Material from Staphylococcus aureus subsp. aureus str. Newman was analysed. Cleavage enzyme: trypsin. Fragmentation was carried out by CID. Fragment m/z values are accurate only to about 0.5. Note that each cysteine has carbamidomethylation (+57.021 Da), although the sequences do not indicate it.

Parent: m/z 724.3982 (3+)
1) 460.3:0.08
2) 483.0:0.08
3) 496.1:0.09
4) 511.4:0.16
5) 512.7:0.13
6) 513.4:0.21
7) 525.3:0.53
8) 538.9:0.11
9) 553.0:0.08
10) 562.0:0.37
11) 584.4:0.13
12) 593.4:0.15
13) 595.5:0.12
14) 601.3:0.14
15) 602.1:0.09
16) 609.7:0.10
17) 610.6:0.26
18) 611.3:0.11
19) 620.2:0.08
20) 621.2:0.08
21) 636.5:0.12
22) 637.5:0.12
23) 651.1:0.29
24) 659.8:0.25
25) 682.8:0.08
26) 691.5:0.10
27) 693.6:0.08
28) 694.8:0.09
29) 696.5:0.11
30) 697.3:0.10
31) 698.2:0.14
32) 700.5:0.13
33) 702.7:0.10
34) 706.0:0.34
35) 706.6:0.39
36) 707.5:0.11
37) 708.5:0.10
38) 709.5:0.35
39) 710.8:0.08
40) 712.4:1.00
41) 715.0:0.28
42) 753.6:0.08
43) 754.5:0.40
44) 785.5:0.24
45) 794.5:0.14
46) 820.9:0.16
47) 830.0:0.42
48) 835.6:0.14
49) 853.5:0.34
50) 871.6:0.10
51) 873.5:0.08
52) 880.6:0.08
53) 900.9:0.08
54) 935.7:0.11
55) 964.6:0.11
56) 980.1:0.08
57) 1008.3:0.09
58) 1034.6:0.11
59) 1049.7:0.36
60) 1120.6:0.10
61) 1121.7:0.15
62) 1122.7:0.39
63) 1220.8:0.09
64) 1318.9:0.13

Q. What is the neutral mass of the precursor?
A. Mass (neutral) 2170.173 Da, computed as (m/z − 1.00728) × 3.

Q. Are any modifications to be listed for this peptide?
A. Yes. Modification list: a heavy SILAC label on K21.

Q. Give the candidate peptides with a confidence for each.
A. HGTIALIEEGTPVVGLATQEK[+8.0142] [almost certain, 99%]

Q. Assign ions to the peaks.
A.
mz,ion
513.4,y4+
584.4,y5+
754.5,y7+
853.5,y8+
1049.7,y10+
525.3,y10++
593.4,b6+
706.6,b7+
835.6,b8+
964.6,b9+
483.0,b9++
511.4,b10++
1122.7,b11+
562.0,b11++
610.6,b12++
709.5,b14++
794.5,b16++
830.0,b17++
880.6,b18++
553.0,b11-H2O++
601.3,b12-H2O++
651.1,b13-H2O++
700.5,b14-H2O++
785.5,b16-H2O++
871.6,b18-H2O++
935.7,b19-H2O++ or y9-NH3+
707.5,b7+ 13C

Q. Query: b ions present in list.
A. b6, b7, b8, b9, b10, b11, b12, b14, b16, b17 and b18.

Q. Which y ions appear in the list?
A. y4, y5, y7, y8 and y10.